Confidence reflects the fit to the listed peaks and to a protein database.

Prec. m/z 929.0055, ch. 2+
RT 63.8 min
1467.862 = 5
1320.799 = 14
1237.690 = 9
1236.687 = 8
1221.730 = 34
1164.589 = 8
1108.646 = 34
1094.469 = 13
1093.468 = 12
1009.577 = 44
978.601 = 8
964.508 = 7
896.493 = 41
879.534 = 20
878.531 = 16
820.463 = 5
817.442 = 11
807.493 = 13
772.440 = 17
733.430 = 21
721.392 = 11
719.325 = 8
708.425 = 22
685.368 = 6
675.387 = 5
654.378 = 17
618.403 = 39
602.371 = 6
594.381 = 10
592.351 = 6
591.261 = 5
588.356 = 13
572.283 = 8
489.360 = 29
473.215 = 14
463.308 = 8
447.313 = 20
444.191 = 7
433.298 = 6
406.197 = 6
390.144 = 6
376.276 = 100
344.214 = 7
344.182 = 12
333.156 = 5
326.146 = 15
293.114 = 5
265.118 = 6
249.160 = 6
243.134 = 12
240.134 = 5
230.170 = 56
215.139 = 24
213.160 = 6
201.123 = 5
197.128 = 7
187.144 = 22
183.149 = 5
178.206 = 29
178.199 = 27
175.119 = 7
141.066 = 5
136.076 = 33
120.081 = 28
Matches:
#1 GM[Oxidation]GGAFVLVLYDEIK[TMT6plex] (confidence 99%)
PTMs: oxidation on M2 and a TMT 6/10/11-plex tag on K15
Calculated monoisotopic mass: 1855.9957 Da
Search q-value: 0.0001
Neutral mass: 1855.996 Da
Stretches of unproven order: G1-A5
Assignments:
y1 376.276
intact tag 230.170
y6 1009.577
y5 896.493
y3 618.403
y8 1221.730
y7 1108.646
Y immonium 136.076
y2 489.360
F immonium 120.081
int. EI-28 215.139
y4 733.430
b5-64 326.146
b6-64 473.215
y9 1320.799
int. EI 243.134
b7-64 572.283
int. VL 213.160
b5 390.144
b8-64 685.368
int. GGAF 333.156
b2-64 141.066
y10 1467.862

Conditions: This one is from Mus musculus. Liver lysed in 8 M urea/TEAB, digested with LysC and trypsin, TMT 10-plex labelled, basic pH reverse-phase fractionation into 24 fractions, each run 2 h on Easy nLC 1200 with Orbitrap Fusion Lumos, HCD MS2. Conditions of this sample: run type: fraction series; material: liver; genotype: Hlcs floxed; time: 24 h fasted; tmt mix: eGFP-injected control and iCre-injected Hlcs liver knockout; fraction: 1. Enzymatic digestion was performed using trypsin. Mass spectrometer Orbitrap Fusion Lumos, fragmentation HCD.